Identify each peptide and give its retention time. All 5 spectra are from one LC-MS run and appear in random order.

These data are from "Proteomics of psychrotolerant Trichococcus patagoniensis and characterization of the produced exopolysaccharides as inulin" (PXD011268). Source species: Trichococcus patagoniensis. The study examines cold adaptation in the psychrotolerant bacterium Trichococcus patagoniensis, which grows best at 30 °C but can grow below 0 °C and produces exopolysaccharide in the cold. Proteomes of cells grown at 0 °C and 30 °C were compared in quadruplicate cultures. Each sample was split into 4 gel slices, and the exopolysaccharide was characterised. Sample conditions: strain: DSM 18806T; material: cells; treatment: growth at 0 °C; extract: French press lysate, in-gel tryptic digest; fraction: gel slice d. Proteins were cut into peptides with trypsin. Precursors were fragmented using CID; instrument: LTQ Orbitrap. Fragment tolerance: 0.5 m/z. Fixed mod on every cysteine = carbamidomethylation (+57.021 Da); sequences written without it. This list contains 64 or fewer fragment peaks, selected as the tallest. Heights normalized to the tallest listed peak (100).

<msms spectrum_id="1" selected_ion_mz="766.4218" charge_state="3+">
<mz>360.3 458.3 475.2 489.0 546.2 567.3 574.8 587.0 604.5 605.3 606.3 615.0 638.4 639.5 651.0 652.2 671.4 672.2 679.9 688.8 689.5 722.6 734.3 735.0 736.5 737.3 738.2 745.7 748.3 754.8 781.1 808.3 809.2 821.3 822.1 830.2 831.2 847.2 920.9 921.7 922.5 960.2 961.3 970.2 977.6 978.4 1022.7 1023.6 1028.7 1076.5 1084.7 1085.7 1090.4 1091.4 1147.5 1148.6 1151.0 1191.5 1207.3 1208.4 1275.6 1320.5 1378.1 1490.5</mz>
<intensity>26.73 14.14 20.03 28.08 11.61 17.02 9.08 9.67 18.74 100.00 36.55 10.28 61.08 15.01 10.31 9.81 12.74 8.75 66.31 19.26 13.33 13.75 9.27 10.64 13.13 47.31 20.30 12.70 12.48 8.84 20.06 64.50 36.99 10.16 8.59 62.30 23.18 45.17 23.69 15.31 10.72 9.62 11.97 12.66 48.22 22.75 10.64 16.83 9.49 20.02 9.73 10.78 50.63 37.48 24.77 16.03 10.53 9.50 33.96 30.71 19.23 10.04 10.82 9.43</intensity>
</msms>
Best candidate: RSTIFPQFIGQTIAVYDGRK [0.99]
Interpreted peaks: 360.3 y3; 458.3 b4; 475.2 y4; 604.5 y11 2+; 605.3 b5; 606.3 b5 M+1; 638.4 y5 or b11 2+; 688.8 b12 2+; 734.3 y13 2+; 736.5 b13-H2O 2+; 737.3 y6; 738.2 y6 M+1; 745.7 b13 2+; 781.1 b14 2+; 808.3 y7; 809.2 y7 M+1; 830.2 b15 2+ or b7; 847.2 y15 2+; 920.9 y16 2+; 1022.7 y9; 1076.5 b19 2+; 1090.4 b9; 1091.4 b9 M+1; 1147.5 b10; 1148.6 b10 M+1; 1207.3 y11; 1208.4 y11 M+1; 1275.6 b11
Elution time: 43.0 minutes

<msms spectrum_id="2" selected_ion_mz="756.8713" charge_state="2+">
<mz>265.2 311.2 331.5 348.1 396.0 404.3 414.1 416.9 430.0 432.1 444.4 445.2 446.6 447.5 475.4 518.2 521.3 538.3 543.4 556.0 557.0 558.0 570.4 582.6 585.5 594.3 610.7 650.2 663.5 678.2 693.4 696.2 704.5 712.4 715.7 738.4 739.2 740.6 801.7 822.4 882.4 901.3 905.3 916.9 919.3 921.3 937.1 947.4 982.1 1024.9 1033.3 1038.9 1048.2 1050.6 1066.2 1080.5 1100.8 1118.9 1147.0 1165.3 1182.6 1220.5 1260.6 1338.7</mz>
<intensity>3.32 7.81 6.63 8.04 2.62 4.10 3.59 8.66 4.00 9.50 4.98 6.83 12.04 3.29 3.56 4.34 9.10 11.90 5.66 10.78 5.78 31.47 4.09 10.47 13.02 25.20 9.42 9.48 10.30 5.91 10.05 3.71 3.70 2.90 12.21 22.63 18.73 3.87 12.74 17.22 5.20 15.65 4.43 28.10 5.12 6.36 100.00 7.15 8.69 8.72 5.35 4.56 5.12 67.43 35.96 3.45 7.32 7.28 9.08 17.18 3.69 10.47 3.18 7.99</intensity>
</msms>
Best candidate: EYGLIDEVM[Oxidation]VNSK [0.99]
Interpreted peaks: 265.2 a2; 348.1 y3; 445.2 b4-H2O; 558.0 b5-H2O; 582.6 y10 2+; 594.3 y5; 610.7 y11 2+; 693.4 y6; 822.4 y7; 901.3 b8-H2O; 937.1 y8; 1033.3 y9-NH3; 1048.2 b9-H2O; 1050.6 y9; 1066.2 b9; 1165.3 b10; 1220.5 y11
Elution time: 31.8 minutes

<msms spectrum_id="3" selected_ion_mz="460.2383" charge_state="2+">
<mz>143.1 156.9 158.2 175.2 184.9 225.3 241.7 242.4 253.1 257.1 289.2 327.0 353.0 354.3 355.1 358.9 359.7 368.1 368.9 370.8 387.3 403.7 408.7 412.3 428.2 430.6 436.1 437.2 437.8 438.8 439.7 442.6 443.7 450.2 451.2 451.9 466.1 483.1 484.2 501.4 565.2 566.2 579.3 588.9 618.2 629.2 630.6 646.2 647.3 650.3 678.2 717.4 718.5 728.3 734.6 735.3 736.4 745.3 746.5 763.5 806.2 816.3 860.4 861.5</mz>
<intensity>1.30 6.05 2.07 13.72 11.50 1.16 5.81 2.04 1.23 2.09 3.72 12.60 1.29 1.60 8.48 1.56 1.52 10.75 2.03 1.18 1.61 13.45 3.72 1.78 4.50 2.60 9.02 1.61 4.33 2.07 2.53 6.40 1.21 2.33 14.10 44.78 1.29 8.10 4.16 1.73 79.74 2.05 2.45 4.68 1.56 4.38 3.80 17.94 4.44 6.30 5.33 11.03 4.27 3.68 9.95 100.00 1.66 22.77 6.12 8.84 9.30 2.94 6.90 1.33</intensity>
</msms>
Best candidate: LAGIEM[Oxidation]NR [0.99]
Interpreted peaks: 175.2 y1; 184.9 b2; 289.2 y2; 355.1 b4; 368.1 y6 2+; 403.7 y7 2+; 436.1 y3; 437.2 y3 M+1; 451.2 prec-H2O 2+; 565.2 y4; 566.2 y4 M+1; 678.2 y5; 717.4 a7 or y6-H2O; 728.3 b7-NH3; 735.3 y6; 736.4 y6 M+1; 745.3 b7; 746.5 b7 M+1; 806.2 y7
Elution time: 14.1 minutes

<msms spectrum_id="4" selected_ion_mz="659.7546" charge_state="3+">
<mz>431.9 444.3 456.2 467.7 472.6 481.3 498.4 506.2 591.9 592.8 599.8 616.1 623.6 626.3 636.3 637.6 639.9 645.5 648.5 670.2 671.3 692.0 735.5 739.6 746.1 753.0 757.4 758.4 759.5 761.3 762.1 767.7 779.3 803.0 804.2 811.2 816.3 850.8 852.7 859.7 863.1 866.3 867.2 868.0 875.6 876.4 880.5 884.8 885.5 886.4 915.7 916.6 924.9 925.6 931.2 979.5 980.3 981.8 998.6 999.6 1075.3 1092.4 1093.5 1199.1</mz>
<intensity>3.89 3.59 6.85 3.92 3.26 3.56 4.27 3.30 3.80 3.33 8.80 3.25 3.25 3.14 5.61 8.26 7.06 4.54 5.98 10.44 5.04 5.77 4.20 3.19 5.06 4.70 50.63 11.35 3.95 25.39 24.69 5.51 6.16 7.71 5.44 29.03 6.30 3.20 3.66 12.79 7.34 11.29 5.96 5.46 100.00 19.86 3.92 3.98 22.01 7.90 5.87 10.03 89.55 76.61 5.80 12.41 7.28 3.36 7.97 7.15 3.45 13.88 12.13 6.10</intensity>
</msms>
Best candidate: KVEVPIITVLKSPEALLK [0.99]
Interpreted peaks: 444.3 y4; 456.2 b4; 599.8 y11 2+; 670.2 y6; 671.3 y6 M+1; 757.4 y7; 758.4 y7 M+1; 761.3 y14 2+ or b7-H2O; 779.3 b7; 811.2 y15 2+; 859.7 b16 2+; 875.6 y16 2+; 880.5 b8; 885.5 y8; 886.4 y8 M+1; 924.9 y17 2+; 979.5 b9; 980.3 b9 M+1; 998.6 y9; 1092.4 b10; 1093.5 b10 M+1
Elution time: 45.3 minutes

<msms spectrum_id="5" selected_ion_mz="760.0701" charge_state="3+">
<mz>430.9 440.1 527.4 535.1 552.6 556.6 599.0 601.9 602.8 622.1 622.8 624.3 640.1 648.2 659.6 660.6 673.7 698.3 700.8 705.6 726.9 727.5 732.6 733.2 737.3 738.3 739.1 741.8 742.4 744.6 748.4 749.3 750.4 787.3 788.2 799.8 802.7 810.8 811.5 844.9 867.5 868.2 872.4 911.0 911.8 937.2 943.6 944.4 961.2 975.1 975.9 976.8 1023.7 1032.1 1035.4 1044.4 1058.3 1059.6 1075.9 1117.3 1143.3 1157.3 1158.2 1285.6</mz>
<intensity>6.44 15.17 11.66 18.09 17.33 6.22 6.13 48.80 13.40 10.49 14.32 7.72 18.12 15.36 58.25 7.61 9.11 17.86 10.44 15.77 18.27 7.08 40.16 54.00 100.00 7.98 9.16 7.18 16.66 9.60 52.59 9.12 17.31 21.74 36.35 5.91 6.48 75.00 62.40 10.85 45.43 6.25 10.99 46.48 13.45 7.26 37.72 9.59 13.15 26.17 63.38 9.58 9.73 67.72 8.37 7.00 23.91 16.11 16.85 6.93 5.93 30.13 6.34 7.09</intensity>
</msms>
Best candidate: QSIESLFGVDVKNVNIM[Oxidation]NVR [0.99]
Interpreted peaks: 440.1 b4-H2O or y11 3+; 535.1 y4; 601.9 y10 2+; 648.2 y5; 659.6 y11 2+; 737.3 y13 2+; 787.3 b7-H2O; 810.8 y14 2+; 867.5 y15 2+; 872.4 b16 2+; 911.0 y16 2+; 975.9 y17 2+; 1032.1 y18 2+; 1058.3 b10-H2O; 1075.9 y19 2+; 1285.6 b12-H2O
Elution time: 42.5 minutes